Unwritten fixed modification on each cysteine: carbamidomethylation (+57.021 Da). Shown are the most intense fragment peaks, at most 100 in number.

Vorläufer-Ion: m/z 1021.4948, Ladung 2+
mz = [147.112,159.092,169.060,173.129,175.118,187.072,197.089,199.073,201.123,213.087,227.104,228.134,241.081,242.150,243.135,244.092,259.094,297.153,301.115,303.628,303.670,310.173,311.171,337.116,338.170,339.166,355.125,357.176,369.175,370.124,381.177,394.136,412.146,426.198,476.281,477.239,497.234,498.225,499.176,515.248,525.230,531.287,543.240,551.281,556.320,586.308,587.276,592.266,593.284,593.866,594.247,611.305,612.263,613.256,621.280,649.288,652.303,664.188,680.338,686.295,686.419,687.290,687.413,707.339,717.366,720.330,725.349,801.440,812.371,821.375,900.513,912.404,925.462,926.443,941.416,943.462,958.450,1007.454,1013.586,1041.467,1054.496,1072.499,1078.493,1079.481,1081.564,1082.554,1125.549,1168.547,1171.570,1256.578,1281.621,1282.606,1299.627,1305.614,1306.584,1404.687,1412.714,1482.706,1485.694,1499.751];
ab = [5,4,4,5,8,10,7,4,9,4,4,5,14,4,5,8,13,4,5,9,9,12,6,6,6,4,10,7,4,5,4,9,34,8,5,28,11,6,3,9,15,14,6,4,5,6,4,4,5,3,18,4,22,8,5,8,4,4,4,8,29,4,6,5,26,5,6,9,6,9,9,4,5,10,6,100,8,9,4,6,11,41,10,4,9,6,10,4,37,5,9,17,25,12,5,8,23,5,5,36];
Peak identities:
mz,ion
531.287,y4+
717.366,y5+
943.462,y7+
1072.499,y8+
1171.570,y9+
1299.627,y10+
1412.714,y11+
1499.751,y12+
187.072,b2+
543.240,b6+
243.135,y2-H2O+
357.176,y3-H2O+
926.443,y7-NH3+
1054.496,y8-H2O+
1281.621,y10-H2O+
1282.606,y10-NH3+
1482.706,y12-NH3+
169.060,b2-H2O+
355.125,b4-H2O+
412.146,b5-H2O+
525.230,b6-H2O+
612.263,b7-H2O+
725.349,b8-H2O+
515.248,a6+
173.129,LS-CO internal
201.123,LS internal
227.104,EP internal
228.134,QV internal
242.150,LQ internal
244.092,NE internal
301.115,GEGG internal
812.371,PEWRNE internal
159.092,W immonium
Top hit: EGEGGLSLQVEPEWRNEL (confident, 99%)
Formula: C88H136N24O32 | Calculated mass: 2040.9752 Da | Mass error: -0.1 ppm | Intensity explained: 52% | Bonds covered: 9 of 17 | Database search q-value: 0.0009 | Protein match: Helicase MOV-10 (MOV10, Q9HCE1) | Location: 986-1003

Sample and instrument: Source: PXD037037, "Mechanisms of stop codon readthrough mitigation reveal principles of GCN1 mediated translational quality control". Organisms in this study: Caenorhabditis elegans and Homo sapiens. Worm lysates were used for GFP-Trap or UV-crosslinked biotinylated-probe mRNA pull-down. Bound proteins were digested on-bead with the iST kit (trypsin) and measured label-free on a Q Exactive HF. Enzymatic digestion was performed using trypsin. These are HCD spectra acquired on Q Exactive HF.